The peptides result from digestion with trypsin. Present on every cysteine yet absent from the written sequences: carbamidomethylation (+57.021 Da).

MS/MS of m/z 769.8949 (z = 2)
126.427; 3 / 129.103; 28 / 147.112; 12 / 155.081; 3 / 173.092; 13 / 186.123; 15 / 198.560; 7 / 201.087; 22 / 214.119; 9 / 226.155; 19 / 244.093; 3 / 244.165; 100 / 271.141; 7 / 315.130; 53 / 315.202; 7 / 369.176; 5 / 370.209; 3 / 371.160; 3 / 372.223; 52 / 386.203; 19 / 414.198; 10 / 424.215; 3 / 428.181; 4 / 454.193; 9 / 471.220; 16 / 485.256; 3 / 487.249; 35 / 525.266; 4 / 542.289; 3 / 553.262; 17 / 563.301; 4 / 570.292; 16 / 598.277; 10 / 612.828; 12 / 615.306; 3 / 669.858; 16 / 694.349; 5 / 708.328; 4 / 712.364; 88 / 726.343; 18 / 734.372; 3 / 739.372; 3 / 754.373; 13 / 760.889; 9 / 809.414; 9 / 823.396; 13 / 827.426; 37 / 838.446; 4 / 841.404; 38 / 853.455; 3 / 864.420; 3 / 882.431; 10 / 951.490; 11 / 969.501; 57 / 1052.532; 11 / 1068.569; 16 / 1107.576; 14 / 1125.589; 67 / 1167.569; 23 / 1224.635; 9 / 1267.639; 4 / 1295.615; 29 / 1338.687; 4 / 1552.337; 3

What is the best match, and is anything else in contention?
- AENVGVKEPQN(deam)GAPK, 0.99

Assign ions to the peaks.
y1-H2O at 129.103, y1 at 147.112, a2 at 173.092, NV-CO internal at 186.123, b2 at 201.087, NV internal at 214.119, y2-H2O at 226.155, EN internal at 244.093, y2 at 244.165, NVG internal at 271.141, b3 at 315.130, y3 at 315.202, NVGV internal at 370.209, y4 at 372.223, a4 at 386.203, b4 at 414.198, b5-NH3 at 454.193, b5 at 471.220, y9++ at 485.256, y5 at 487.249, a6 at 542.289, b6-NH3 at 553.262, y11++ at 563.301, b6 at 570.292, y6-NH3 at 598.277, y12++ at 612.828, y6 at 615.306, y13++ at 669.858, y7 at 712.364, y14++ at 734.372, parent-H2O++ at 760.889, b8-H2O at 809.414, y8-H2O at 823.396, b8 at 827.426, y8 at 841.404, y9-H2O at 951.490, y9 at 969.501, b10 at 1052.532, y10 at 1068.569, y11-H2O at 1107.576, y11 at 1125.589, b11 at 1167.569, y12 at 1224.635, b13 at 1295.615, y13 at 1338.687

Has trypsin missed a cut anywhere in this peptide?
Yes: after K7 (1 in all).

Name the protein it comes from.
Uncharacterized protein (SMACR_05340, A0A8S8ZSR6), residues 342 to 356.